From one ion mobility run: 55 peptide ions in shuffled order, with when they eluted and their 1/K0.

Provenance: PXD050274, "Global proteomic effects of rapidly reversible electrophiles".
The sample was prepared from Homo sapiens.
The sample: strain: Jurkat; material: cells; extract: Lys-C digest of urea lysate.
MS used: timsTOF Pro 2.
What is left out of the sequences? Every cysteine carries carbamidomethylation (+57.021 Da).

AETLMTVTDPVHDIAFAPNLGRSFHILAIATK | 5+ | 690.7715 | 45.7 min | 0.933
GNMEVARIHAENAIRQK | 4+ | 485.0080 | 21.8 min | 0.747
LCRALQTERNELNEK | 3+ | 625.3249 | 20.3 min | 0.855
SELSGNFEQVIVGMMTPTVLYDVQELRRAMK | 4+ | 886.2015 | 56.6 min | 1.050
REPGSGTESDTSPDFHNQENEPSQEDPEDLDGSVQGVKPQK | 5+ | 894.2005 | 25.4 min | 1.047
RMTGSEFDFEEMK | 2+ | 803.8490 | 31.0 min | 1.033
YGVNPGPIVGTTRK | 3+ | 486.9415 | 24.9 min | 0.825
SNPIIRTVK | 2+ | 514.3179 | 20.3 min | 0.829
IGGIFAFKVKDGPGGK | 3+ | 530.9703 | 30.8 min | 0.781
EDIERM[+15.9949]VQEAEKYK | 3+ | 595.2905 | 26.8 min | 0.826
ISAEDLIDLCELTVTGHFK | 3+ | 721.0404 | 43.1 min | 0.873
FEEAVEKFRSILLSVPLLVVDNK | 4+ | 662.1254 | 52.5 min | 0.907
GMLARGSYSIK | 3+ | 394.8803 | 23.5 min | 0.710
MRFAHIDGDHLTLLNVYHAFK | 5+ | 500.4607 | 37.1 min | 0.823
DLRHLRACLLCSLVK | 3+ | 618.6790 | 36.1 min | 0.877
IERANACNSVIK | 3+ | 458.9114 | 18.0 min | 0.741
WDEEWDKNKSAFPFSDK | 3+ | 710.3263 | 33.5 min | 0.920
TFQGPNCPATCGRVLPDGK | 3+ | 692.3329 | 25.8 min | 0.883
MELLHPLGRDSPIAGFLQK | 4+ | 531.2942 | 39.9 min | 0.856
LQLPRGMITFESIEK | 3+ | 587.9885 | 39.0 min | 0.799
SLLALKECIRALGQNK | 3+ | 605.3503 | 33.1 min | 0.896
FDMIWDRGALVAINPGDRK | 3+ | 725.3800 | 38.4 min | 0.988
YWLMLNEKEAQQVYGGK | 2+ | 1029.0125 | 36.5 min | 1.205
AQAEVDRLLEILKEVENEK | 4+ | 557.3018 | 47.1 min | 0.805
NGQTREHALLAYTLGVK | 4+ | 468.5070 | 30.4 min | 0.722
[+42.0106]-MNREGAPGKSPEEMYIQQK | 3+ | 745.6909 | 26.5 min | 0.901
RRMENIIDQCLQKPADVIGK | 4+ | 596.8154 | 29.8 min | 0.895
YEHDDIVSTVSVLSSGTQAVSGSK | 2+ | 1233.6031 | 36.3 min | 1.262
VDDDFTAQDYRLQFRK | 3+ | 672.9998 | 29.9 min | 0.890
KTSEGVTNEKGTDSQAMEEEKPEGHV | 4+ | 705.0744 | 18.7 min | 0.922
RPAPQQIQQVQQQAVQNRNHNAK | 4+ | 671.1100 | 19.6 min | 0.852
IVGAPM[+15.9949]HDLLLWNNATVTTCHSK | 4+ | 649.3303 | 33.6 min | 0.906
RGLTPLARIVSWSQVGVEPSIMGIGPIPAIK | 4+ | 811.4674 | 48.1 min | 1.064
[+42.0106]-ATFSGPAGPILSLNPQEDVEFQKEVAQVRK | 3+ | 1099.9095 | 44.1 min | 0.997
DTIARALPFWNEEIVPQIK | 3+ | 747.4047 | 45.5 min | 0.916
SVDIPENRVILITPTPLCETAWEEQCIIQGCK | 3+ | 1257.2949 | 45.0 min | 1.029
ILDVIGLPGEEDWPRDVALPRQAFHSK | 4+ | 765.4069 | 40.6 min | 0.980
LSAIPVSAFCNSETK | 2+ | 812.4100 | 34.3 min | 1.023
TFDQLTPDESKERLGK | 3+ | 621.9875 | 24.8 min | 0.854
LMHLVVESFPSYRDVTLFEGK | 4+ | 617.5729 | 41.3 min | 0.876
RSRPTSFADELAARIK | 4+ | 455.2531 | 29.4 min | 0.777
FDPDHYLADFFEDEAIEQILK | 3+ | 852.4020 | 54.9 min | 0.936
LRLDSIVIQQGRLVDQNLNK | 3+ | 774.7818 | 36.3 min | 0.981
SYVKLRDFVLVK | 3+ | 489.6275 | 32.3 min | 0.746
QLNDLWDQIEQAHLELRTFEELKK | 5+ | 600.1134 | 44.6 min | 0.805
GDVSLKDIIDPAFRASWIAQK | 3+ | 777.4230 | 42.6 min | 0.904
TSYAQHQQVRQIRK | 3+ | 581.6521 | 13.6 min | 0.782
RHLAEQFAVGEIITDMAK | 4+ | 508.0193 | 38.5 min | 0.795
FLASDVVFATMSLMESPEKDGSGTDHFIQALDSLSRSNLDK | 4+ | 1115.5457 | 54.7 min | 1.226
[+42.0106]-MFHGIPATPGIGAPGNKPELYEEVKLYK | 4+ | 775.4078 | 39.5 min | 1.024
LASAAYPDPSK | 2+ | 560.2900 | 21.6 min | 0.852
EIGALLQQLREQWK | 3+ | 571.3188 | 42.9 min | 0.775
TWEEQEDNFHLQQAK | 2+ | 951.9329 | 28.1 min | 1.125
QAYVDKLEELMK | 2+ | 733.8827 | 36.6 min | 1.033
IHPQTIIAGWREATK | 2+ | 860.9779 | 29.9 min | 1.120